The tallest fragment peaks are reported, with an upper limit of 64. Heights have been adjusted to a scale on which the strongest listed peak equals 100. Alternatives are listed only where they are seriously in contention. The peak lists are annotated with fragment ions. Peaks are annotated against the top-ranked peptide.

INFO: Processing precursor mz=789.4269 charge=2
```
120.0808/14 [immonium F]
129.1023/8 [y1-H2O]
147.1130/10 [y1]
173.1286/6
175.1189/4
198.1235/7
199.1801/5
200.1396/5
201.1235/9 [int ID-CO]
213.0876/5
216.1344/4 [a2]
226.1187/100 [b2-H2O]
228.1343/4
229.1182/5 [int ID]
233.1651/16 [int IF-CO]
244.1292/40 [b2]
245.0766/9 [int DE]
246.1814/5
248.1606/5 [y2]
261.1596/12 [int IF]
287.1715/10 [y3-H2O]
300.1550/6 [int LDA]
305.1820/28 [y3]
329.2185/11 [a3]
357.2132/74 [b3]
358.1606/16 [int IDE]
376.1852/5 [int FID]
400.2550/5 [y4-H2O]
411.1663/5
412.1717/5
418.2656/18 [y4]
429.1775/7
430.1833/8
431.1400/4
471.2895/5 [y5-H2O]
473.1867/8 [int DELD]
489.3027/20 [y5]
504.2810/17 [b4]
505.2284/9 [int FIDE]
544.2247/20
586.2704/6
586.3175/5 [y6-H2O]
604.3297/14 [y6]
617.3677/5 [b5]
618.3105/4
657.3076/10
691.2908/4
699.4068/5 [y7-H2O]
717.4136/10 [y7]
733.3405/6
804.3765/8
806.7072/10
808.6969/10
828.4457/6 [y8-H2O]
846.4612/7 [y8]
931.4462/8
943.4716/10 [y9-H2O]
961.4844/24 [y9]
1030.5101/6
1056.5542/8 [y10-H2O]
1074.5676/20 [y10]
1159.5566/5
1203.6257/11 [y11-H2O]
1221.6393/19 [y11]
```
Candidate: (+43.01)-SIIFIDELDAIGTK, probability 0.99
PTMs: carbamylation on the N-terminus
Calculated monoisotopic mass: 1576.8348 Da
Error: +2.8 ppm
From protein: 26S proteasome regulatory subunit 6A (PSMC3, P17980)
Position in protein: 281-294
Organism: Homo sapiens
Neutral mass: 1576.839 Da
Residues whose order the peaks leave open: S1-I2

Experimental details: The sample was taken from Homo sapiens. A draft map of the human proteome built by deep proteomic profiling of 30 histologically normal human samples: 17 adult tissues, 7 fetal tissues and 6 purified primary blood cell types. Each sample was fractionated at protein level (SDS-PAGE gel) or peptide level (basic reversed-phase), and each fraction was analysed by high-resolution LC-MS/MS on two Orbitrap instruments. The sample: clinical group: histologically normal; time: fetal; material: placenta; extract: basic reversed-phase peptide fractionation; method: basic reversed-phase fractionation, LTQ Orbitrap Elite; fraction: 18. Fragmentation: HCD.